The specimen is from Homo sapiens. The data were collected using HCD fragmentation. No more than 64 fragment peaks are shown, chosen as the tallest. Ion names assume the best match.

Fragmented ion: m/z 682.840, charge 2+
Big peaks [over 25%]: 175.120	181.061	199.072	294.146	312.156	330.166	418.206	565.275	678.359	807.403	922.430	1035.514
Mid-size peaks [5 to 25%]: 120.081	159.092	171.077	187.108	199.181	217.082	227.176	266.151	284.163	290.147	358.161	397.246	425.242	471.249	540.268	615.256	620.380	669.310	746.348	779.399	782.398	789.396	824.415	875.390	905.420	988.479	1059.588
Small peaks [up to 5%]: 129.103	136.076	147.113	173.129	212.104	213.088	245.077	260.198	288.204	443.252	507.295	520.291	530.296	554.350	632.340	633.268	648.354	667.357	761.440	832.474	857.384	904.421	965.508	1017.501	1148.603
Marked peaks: 175.120 [y1 +R] | 290.147 [y2 +D] | 418.206 [y3 +Q] | 565.275 [y4 +F] | 678.359 [y5 +L] | 807.403 [y6 +E] | 922.430 [y7 +D] | 1035.514 [y8 +I] | 1148.603 [y9 +I] | 217.082 [b2 +[Acetyl]-SS] | 330.166 [b3 +I] | 443.252 [b4 +I] | 789.396 [y6-H2O] | 904.421 [y7-H2O] | 1017.501 [y8-H2O] | 199.072 [b2-H2O] | 312.156 [b3-H2O] | 425.242 [b4-H2O] | 540.268 [b5-H2O] | 669.310 [b6-H2O] | 782.398 [b7-H2O] | 199.181 [internal II-CO] | 227.176 [internal II] | 245.077 [internal DE] | 358.161 [internal IDE] | 471.249 [internal IIDE] | 120.081 [F immonium]
Suggested sequence: [Acetyl]-SSIIDELFQDR (near certain, 99%)
Modifications: acetylation on the N-terminus | Elemental formula: C59H93N15O22 | Theoretical neutral mass: 1363.6620 Da | Matched intensity: 67% | Bond coverage: 9 of 10 | Residues the ladder does not order: S1-S2